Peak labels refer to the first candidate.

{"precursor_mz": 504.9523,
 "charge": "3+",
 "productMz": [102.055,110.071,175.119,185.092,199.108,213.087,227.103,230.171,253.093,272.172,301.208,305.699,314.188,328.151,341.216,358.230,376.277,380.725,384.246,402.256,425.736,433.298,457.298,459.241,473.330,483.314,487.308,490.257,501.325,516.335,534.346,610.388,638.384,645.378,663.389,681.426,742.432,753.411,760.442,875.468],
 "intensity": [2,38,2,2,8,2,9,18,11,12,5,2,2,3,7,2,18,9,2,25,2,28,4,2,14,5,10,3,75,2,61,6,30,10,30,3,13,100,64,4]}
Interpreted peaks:
| m/z | ion |
|---|---|
| 753.41 | b5 |
| 501.33 | b3 |
| 760.44 | y5 |
| 534.35 | y3 |
| 110.07 | H immonium |
| 663.39 | y4 |
| 638.38 | b4 |
| 433.30 | y2 |
| 402.26 | b2 |
| 230.17 | whole tag |
| 376.28 | y1 |
| 473.33 | a3 |
| 742.43 | y5-H2O |
| 253.09 | internal HD |
| 645.38 | y4-H2O |
| 380.73 | y5++ |
| 227.10 | internal PE |
| 199.11 | internal PE-CO |
| 610.39 | a4 |
| 301.21 | b1 |
| 483.31 | b3-H2O |
| 875.47 | y6 |
| 328.15 | internal PET |
| 490.26 | b7++ |
| 213.09 | internal DP |
| 516.34 | y3-H2O |
| 185.09 | internal DP-CO |
| 425.74 | b6++ |
| 384.25 | b2-H2O |
| 102.06 | E immonium |
Sequence: [TMT6plex]-ATVHDPETGK[TMT6plex] (prob. 99%)
Modified residues: a TMT 6/10/11-plex tag on the N-terminus and a TMT 6/10/11-plex tag on K10 | Theoretical neutral mass: 1511.8350 Da | Precursor mass error: +0.1 ppm | Backbone bonds with an ion: 9 of 9 | Measured neutral mass: 1511.835 Da | Stretches of unproven order: none

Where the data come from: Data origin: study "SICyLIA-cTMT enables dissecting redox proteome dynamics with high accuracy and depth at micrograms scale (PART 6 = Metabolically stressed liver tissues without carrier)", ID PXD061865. Organism(s): Mus musculus. Recorded for this sample: strain: C57BL/6J background; material: liver; tmt channels: wild type and ob/ob mouse livers. Proteins were cut into peptides with trypsin. The instrument in this experiment was Orbitrap Fusion Lumos. Charge deconvolution was applied to those fragments whose charge was readable.